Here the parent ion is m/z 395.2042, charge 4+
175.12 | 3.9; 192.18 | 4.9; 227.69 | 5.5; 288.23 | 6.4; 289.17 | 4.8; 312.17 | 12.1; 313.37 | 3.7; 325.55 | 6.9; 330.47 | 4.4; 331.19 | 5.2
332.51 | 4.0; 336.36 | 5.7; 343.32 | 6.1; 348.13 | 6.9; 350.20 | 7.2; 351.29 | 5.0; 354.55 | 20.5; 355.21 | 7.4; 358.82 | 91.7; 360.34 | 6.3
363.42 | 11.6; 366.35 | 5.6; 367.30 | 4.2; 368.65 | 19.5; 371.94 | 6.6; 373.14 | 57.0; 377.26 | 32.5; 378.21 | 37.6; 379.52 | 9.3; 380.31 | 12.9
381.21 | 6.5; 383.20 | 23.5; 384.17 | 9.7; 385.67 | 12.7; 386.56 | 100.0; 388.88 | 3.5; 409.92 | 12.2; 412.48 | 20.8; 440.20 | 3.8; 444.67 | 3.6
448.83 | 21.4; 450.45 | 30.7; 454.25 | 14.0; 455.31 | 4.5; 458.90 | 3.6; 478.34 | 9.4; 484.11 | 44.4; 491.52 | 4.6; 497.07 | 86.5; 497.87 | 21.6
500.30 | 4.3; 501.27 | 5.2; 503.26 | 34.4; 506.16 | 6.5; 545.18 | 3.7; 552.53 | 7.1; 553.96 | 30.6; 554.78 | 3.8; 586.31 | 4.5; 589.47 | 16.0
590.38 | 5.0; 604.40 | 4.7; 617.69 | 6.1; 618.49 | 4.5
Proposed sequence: AGTNMERPGPLAAHR (confidence 99%)
Mods: none
Theoretical neutral mass: 1576.7892 Da
Error: -1.0 ppm
Explained intensity: 29%
Cleavages seen: 10 of 14
Protein: D-proline reductase (Dithiol) proprotein PrdA (prdA, A0A9P3YR60)
Species: Clostridioides difficile
Measured neutral mass: 1576.788 Da
Peak labels: y1 175.12 | y2 312.17 | y10(3+) 368.65 | y3 383.20 | y8(2+) 409.92 | y11(3+) 412.48 | b9-18(2+) 448.83 | y12(3+) 450.45 | y4 454.25 | y4+i 455.31 | y13(3+) 484.11 | y14(3+) 503.26 | b11-18(2+) 553.96 | b12-18(2+) 589.47

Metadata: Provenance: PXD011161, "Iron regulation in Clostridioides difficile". Source species: Clostridioides difficile 050-P50-2011. Recorded for this sample: material: cells (cytoplasmic proteome); genotype: wild type; treatment: low iron; dose: 0.2 µM iron; time: exponential growth phase; medium: Clostridium difficile minimal medium (CDMM). Peptides were generated by digestion with trypsin. Precursors were fragmented using CID; instrument: LTQ Orbitrap Elite. Low-resolution MS/MS; allow 0.5 m/z on fragment masses.